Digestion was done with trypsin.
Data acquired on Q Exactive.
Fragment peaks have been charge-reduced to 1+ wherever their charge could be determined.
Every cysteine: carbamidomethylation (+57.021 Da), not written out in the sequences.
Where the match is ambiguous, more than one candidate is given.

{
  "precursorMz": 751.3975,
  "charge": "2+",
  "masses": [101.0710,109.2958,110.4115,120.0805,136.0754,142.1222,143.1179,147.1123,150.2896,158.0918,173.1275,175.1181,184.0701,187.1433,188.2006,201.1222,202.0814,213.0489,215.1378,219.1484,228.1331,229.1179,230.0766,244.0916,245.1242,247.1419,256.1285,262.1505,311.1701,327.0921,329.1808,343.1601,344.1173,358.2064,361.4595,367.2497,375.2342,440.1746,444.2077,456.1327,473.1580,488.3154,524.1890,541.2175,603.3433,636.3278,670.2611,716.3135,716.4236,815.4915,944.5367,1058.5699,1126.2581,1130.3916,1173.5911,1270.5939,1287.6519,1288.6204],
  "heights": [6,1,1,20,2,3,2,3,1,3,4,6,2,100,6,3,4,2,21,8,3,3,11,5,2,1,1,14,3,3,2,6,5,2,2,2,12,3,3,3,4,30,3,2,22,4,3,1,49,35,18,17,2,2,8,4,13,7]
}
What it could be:
1. TLNDNEVLDILSR (prob. 99%)
Monoisotopic mass: 1500.7784 Da | Mass error: +1.4 ppm | Matched intensity: 81% | Backbone bonds with an ion: 11 of 12 | Precursor neutral mass: 1500.780 Da | Order not shown by the fragments: T1-L2
Interpreted peaks:
* 158.0918 = y1-NH3
* 173.1275 = int(LS-CO)
* 175.1181 = y1
* 187.1433 = a2
* 201.1222 = int(LS)
* 202.0814 = int(ND-CO)
* 215.1378 = b2
* 228.1331 = int(LN)
* 229.1179 = int(EV)
* 230.0766 = int(ND)
* 244.0916 = int(NE)
* 245.1242 = y2-NH3
* 262.1505 = y2
* 311.1701 = b3-H2O
* 329.1808 = b3
* 343.1601 = int(LND)
* 344.1173 = int(NDN)
* 358.2064 = y3-NH3
* 375.2342 = y3
* 444.2077 = b4
* 473.1580 = int(NDNE)
* 488.3154 = y4
* 541.2175 = b5-NH3
* 603.3433 = y5
* 670.2611 = b6-NH3
* 716.4236 = y6
* 815.4915 = y7
* 944.5367 = y8
* 1058.5699 = y9
* 1173.5911 = y10
* 1287.6519 = y11